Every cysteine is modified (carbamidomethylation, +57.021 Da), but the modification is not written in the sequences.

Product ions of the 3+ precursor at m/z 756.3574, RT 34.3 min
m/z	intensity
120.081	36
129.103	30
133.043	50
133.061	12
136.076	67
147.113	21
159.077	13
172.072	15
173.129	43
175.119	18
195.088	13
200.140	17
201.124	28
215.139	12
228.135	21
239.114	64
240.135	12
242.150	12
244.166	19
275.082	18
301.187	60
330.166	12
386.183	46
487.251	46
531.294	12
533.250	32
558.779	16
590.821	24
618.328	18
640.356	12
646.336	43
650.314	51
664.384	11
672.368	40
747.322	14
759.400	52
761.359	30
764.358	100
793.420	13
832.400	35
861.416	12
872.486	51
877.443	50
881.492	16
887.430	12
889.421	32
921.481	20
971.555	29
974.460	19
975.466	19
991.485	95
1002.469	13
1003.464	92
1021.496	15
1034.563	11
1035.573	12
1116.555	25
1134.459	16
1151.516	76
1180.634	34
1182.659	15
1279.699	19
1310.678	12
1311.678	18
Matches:
  THFFLN(+0.98)AGNLCNLNYGEGPK: 99%
Molecular formula: C101H147N27O31S
Calculated mass: 2266.0477 Da
Matched intensity: 64%
Taxon: Homo sapiens
Peak labels: {"147.113": "y1", "244.166": "y2", "301.187": "y3", "487.251": "y5", "650.314": "y6", "764.358": "y7", "877.443": "y8", "991.485": "y9", "1151.516": "y10", "239.114": "b2", "386.183": "b3", "533.250": "b4", "646.336": "b5", "761.359": "b6", "832.400": "b7", "889.421": "b8", "1003.464": "b9", "1116.555": "b10", "558.779": "b10^2", "129.103": "y1-H2O", "974.460": "y9-NH3", "975.466": "a9", "172.072": "int GN", "200.140": "int NL-CO", "228.135": "int NL", "275.082": "int CN", "120.081": "F immonium", "133.043": "C(cam) immonium", "136.076": "Y immonium"}

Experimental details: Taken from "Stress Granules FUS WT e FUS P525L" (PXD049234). The specimen is from Homo sapiens. The study characterises the protein content of stress granules in a neural human cell model carrying wild-type FUS or the ALS-linked FUS P525L mutant. Stress granules induced by arsenite were immunoprecipitated through GFP-tagged G3BP1, with beads-only controls, in triplicate. The sample: material: stress granule immunoprecipitate; genotype: FUS P525L; treatment: anti-GFP pull-down (GFP-G3BP1); stress: sodium arsenite 0.5 mM. For digestion, trypsin was used. The instrument was Orbitrap Exploris 480, and the fragmentation method was HCD.